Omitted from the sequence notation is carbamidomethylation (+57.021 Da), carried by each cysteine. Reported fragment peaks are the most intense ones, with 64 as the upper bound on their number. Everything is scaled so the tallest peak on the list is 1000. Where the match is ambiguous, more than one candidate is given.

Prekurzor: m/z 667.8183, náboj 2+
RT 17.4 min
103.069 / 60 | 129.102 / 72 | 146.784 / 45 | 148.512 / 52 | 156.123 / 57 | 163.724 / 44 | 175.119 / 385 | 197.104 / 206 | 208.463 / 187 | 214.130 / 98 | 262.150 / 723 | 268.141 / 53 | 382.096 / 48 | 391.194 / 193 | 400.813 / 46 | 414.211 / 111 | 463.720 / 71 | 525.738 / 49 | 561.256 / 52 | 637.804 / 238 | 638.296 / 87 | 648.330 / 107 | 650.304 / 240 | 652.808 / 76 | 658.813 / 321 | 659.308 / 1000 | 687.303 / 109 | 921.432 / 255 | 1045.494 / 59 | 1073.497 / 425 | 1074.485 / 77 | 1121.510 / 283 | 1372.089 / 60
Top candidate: GRAEGSEKEESR, 0.99
PTMs: none
Elemental formula: C51H87N19O23
Calculated monoisotopic mass: 1333.6222 Da
Error: -0.1 ppm
Share of listed intensity explained: 76%
Bonds covered: 7 of 11
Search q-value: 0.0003
Protein match: Leucine-rich repeat-containing protein 47 (LRRC47, Q8N1G4)
Location: 270-281
Organism: Homo sapiens
Order taken from the database: G1-R2, G5-E7, K8-E9
Peak identities:
* 175.12 = y1
* 262.15 = y2
* 391.19 = y3
* 648.33 = y5
* 921.43 = y8
* 525.74 = y9++
* 1121.51 = y10
* 561.26 = y10++
* 214.13 = b2
* 414.21 = b4
* 687.30 = b7
* 1073.50 = b10
* 197.10 = b2-NH3
* 268.14 = b3-NH3
* 463.72 = b9-H2O++
* 1045.49 = a10
* 658.81 = parent-H2O++
* 659.31 = parent-NH3++

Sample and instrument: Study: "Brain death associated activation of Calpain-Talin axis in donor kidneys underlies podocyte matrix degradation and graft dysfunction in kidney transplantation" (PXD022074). Sample organism: Homo sapiens. Experimental condition: run type: fraction series; material: kidney cortex biopsy, pooled; fraction: gel slice 10. Enzyme: trypsin. Spectra were acquired on Q Exactive HF.